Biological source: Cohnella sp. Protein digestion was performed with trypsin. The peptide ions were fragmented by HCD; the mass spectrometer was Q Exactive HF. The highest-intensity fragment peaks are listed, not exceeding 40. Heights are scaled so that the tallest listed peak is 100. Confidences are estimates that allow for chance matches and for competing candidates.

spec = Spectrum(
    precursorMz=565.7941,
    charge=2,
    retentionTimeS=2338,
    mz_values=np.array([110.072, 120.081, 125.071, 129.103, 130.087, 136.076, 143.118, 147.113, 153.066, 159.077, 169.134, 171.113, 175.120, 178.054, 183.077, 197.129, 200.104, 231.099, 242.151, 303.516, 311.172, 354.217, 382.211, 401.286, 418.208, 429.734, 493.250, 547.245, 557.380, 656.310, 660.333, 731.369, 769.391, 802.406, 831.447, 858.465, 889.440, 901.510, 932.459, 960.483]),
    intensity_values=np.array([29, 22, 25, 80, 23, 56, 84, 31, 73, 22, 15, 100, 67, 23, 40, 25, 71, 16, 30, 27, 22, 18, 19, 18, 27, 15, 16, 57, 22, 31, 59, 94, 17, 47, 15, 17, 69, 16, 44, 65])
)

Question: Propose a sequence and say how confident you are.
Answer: GLASAAIEAGDR
Reliability: 99%

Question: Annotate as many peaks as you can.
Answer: 171.11 is b2 | 731.37 is y7 | 143.12 is a2 | 889.44 is y9 | 175.12 is y1 | 960.48 is y10 | 660.33 is y6 | 547.25 is y5 | 802.41 is y8 | 242.15 is b3 | 418.21 is y4 | 311.17 is b4-H2O | 159.08 is internal AS | 382.21 is b5-H2O